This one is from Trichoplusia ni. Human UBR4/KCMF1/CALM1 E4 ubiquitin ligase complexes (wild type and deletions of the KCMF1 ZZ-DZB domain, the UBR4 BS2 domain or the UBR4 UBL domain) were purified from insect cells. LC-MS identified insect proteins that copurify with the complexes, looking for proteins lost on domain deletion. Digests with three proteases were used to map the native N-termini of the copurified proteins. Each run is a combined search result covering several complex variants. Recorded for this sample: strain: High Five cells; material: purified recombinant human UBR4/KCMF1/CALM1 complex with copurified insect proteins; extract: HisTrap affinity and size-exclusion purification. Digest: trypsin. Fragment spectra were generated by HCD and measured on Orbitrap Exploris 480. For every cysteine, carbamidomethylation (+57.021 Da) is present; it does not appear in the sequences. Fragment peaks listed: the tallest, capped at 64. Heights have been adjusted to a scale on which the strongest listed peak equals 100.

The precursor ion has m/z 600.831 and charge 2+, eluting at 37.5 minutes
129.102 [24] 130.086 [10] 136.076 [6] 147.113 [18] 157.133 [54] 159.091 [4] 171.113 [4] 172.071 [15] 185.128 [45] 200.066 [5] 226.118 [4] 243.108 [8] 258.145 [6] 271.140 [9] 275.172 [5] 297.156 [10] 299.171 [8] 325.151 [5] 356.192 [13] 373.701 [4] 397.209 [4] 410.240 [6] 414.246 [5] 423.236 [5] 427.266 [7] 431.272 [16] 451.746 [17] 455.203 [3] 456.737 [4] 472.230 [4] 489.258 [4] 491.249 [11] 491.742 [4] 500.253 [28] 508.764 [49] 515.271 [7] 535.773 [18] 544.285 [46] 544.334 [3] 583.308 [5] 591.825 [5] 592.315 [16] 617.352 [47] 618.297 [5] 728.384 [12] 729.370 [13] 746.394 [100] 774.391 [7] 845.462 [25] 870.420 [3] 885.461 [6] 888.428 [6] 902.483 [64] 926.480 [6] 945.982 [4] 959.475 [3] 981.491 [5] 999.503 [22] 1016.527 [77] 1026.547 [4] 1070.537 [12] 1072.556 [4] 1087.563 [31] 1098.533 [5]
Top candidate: LANGVEWRQK
Confidence in the match: good, 90%
Molecular formula: C53H85N17O15 | Explained intensity: 86% | Bonds covered: 9 of 9 | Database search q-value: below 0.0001 | Source protein: Eukaryotic translation initiation factor 3 subunit D (LOC113492047, A0A7E5VA16) | Stretches of unproven order: none
Peak annotations: {"y5": 746.394, "y8": 1016.527, "y7": 902.483, "a2": 157.133, "y8++": 508.764, "y4": 617.352, "y9++": 544.285, "b2": 185.128, "y9": 1087.563, "y8-NH3++": 500.253, "y6": 845.462, "y1-H2O": 129.102, "y8-NH3": 999.503, "y1": 147.113, "y9-NH3++": 535.773, "y7++": 451.746, "precursor-NH3++": 592.315, "y3": 431.272, "internal-NG": 172.071, "y5-NH3": 729.370, "b4": 356.192, "y5-H2O": 728.384, "y9-NH3": 1070.537, "y1-NH3": 130.086, "internal-NGV": 271.140, "internal-ANG": 243.108, "b3": 299.171, "y2-NH3": 258.145, "y7-NH3": 885.461, "b8": 926.480, "precursor-H2O++": 591.825, "y6++": 423.236, "y2": 275.172, "y3-NH3": 414.246, "y5++": 373.701, "Imm-W": 159.091, "internal-EWR": 472.230}